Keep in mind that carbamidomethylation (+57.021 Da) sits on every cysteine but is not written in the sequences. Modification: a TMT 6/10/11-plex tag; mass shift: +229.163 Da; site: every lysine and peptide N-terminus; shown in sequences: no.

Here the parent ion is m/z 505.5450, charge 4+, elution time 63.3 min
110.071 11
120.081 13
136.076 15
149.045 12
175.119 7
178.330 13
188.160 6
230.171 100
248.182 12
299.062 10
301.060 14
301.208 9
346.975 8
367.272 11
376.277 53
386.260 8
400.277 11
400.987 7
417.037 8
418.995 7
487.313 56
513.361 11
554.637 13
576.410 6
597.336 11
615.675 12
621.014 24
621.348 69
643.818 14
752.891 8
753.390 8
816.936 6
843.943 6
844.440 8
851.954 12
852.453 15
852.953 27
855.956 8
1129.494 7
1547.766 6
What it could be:
- AVLFCLSEDKK and a sodium ion in place of a proton (+21.982 Da), position not fixed by the fragments | 0.90
Protein match: Cofilin-1 (CFL1, P23528)
Protein positions: 35-45
Species: Homo sapiens
Assigned peaks:
110.071 11 "n/a"
120.081 13 "imm. F"
136.076 15 "n/a"
149.045 12 "n/a"
175.119 7 "n/a"
178.330 13 "n/a"
188.160 6 "n/a"
230.171 100 "intact tag"
248.182 12 "n/a"
299.062 10 "n/a"
301.060 14 "n/a"
301.208 9 "b_1+"
346.975 8 "n/a"
367.272 11 "y_2++"
376.277 53 "y_1+"
386.260 8 "n/a"
400.277 11 "b_2+"
400.987 7 "n/a"
417.037 8 "n/a"
418.995 7 "n/a"
487.313 56 "n/a"
513.361 11 "b_3+"
554.637 13 "n/a"
576.410 6 "n/a"
597.336 11 "n/a"
615.675 12 "n/a"
621.014 24 "n/a"
621.348 69 "n/a"
643.818 14 "n/a"
752.891 8 "n/a"
753.390 8 "n/a"
816.936 6 "n/a"
843.943 6 "n/a"
844.440 8 "n/a"
851.954 12 "n/a"
852.453 15 "n/a"
852.953 27 "n/a"
855.956 8 "n/a"
1129.494 7 "n/a"
1547.766 6 "n/a"

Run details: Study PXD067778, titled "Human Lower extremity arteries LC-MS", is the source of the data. Species sampled: Homo sapiens. The study screens proteins in lower extremity arteries from patients with type 2 diabetes and from non-diabetic controls to find therapeutic targets for diabetic vascular complications. Three diabetic and three control artery samples, obtained at amputation, were labelled with a 6-plex TMT and measured together in repeated injections. Enzyme used for proteolysis: trypsin. Instrument used: TripleTOF 5600. Fragmentation used: HCD.